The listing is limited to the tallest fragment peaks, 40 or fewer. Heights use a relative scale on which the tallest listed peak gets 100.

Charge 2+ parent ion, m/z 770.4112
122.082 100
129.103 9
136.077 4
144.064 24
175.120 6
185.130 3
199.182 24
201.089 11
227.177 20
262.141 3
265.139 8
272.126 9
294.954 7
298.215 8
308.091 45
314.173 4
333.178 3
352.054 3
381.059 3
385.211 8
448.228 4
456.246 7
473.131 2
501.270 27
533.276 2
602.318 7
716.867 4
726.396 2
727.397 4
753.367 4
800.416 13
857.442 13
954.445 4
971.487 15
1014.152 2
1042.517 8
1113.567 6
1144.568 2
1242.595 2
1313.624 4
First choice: IIAEAANGPTTPAADK (near certain, 99%)
Mods: none
Formula: C66H110N18O24
Calculated mass: 1538.7940 Da
Intensity explained: 41%
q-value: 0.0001
Residues the ladder does not order: P9-T10, P12-A13, D15-K16
Fragment assignments:
262.141	y2
333.178	y3
501.270	y5
602.318	y6
800.416	y8
857.442	y9
971.487	y10
1042.517	y11
1113.567	y12
1242.595	y13
227.177	b2
298.215	b3
129.103	y1-18
199.182	a2
272.126	int. AEA
314.173	int. IAE
385.211	int. IAEA

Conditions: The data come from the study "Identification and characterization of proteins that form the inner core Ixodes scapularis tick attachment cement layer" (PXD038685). Organisms in this study: Ixodes scapularis and Oryctolagus cuniculus. Conditions of this sample: extract: urea protein extract, trypsin digest. Digestion enzyme: trypsin. The data come from Q Exactive HF.